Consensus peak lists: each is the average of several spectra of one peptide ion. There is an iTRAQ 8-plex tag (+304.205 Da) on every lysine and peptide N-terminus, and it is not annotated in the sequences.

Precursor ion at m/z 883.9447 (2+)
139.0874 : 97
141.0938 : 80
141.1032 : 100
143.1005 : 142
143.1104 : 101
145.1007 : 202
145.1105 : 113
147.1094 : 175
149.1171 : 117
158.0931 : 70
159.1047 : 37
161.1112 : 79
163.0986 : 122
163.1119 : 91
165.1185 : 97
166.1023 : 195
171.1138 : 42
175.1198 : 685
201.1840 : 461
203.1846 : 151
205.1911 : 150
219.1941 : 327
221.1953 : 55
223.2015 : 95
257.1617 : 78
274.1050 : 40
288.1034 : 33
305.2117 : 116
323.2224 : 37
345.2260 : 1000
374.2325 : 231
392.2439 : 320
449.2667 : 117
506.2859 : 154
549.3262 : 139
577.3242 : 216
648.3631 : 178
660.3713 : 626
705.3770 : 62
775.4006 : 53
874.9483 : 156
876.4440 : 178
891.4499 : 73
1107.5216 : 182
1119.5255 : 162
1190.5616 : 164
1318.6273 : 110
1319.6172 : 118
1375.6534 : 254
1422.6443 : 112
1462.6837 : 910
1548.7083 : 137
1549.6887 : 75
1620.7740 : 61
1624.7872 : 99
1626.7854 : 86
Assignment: SGGAAGGETDLSDAVR
Assignment confidence: near certain
PTMs: only the fixed ones
Elemental formula: C64[13C]7H119N22[15N]O29
Protein match: Fructose-bisphosphate aldolase class 1 (fbaB, P0A991)
Location: 289-304
Organism: Escherichia coli
Residues whose order the peaks leave open: G7-E8, L11-D13, A14-V15
Fragment ions: y3 (345.2260) | y1 (175.1198) | y6 (660.3713) | b1 (392.2439) | y15 (1375.6534) | b4 (577.3242) | b10 (1107.5216) | b5 (648.3631) | y8 (876.4440) | y12 (1190.5616) | y11 (1119.5255) | parent-H2O^2+ (874.9483) | b3 (506.2859) | a4 (549.3262) | y14 13C (1319.6172) | b2 (449.2667) | cleaved tag (305.2117) | b13 (1422.6443) | y14 (1318.6273) | y2-NH3 (257.1617) | b8 (891.4499) | y1-NH3 (158.0931) | b6 (705.3770) | y7 (775.4006) | AV internal (171.1138) | SDA internal (274.1050)

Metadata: The sample analysed here came from Escherichia coli. The fragments were produced by HCD.